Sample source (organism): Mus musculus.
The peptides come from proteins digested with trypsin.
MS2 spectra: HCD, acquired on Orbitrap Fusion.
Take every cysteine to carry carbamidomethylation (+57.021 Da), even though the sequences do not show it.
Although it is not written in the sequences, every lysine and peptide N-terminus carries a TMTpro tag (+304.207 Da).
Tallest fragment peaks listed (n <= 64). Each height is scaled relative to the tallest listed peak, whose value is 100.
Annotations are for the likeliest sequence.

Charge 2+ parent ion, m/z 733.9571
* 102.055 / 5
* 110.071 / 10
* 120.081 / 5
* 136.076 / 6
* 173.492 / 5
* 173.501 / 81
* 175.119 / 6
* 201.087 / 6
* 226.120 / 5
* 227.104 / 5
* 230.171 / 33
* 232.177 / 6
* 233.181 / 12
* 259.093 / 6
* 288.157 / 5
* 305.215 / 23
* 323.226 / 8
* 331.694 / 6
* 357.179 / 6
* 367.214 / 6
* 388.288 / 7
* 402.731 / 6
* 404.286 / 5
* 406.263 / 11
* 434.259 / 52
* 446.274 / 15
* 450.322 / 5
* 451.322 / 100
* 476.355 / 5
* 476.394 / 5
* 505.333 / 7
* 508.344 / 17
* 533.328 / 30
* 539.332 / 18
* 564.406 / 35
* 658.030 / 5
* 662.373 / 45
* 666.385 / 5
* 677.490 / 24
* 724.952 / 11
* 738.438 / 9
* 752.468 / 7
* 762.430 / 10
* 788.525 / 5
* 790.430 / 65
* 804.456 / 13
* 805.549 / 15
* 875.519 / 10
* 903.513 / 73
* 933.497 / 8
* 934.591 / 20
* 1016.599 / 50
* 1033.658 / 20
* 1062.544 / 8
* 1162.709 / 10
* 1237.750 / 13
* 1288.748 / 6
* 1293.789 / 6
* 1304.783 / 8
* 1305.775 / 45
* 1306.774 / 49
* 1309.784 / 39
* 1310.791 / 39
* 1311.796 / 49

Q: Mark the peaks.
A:
* 451.322 = y1 +K
* 564.406 = y2 +I
* 677.490 = y3 +L
* 805.549 = y4 +Q
* 934.591 = y5 +E
* 1033.658 = y6 +V
* 434.259 = b1 +E
* 533.328 = b2 +V
* 662.373 = b3 +E
* 790.430 = b4 +Q
* 903.513 = b5 +L
* 1016.599 = b6 +I
* 788.525 = y4-NH3
* 406.263 = a1
* 505.333 = a2
* 762.430 = a4
* 875.519 = a5
* 724.952 = precursor-H2O^2
* 357.179 = VEQ internal
* 102.055 = imm(E)
* 305.215 = tag ion

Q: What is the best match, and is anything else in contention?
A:
- EVEQLIK, probability 0.99

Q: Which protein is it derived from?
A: Proteasome subunit alpha type-4 (Psma4, Q9R1P0), residues 232 to 238.